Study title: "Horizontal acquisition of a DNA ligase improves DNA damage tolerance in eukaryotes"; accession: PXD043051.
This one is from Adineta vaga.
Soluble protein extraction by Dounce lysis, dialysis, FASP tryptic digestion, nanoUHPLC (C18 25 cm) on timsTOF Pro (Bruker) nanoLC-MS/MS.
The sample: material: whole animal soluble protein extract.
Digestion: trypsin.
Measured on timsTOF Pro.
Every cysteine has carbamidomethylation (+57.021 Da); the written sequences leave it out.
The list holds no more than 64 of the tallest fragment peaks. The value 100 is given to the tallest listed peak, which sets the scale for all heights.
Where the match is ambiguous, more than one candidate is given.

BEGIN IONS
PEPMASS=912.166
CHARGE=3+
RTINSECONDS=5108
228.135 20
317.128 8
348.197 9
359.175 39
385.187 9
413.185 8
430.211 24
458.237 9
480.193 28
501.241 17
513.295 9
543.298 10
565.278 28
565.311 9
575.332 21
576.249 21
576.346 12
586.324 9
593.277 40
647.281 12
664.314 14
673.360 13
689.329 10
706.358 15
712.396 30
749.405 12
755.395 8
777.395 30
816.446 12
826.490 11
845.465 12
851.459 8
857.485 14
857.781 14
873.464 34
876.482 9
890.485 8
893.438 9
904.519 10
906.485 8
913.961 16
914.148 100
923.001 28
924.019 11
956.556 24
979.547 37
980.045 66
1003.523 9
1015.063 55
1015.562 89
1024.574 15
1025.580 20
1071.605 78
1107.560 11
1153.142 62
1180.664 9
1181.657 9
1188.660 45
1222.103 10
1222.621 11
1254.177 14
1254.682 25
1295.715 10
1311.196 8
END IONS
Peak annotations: 575.332 = y5; 712.396 = y6; 1024.574 = y9; 1180.664 = y11; 873.464 = y17²⁺; 923.001 = y18²⁺; 979.547 = y19²⁺; 1015.063 = y20²⁺; 1071.605 = y21²⁺; 1153.142 = y22²⁺; 1188.660 = y23²⁺; 1254.177 = y24²⁺; 1311.196 = y25²⁺; 228.135 = b2; 359.175 = b3; 430.211 = b4; 593.277 = b5; 706.358 = b6; 777.395 = b7; 890.485 = b8; 348.197 = y6-NH3²⁺; 413.185 = b4-NH3; 576.249 = b5-NH3; 689.329 = b6-NH3; 1003.523 = b20-NH3²⁺; 565.278 = a5; 749.405 = a7; 906.485 = p-NH3³⁺; 317.128 = NMA internal; 480.193 = NMAY internal; 980.045 = y19²⁺ isotope; 1015.562 = y20²⁺ isotope; 1181.657 = y11 isotope; 1254.682 = y24²⁺ isotope
ID: INMAYLAIVGSHAVNGVAQIHSDLLK
How sure: 0.99
PTMs: none
Calculated monoisotopic mass: 2733.4636 Da
Cleavages seen: 13 of 25
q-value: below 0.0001
Order taken from the database: G10-N15, G16-V17, A18-I20, S22-K26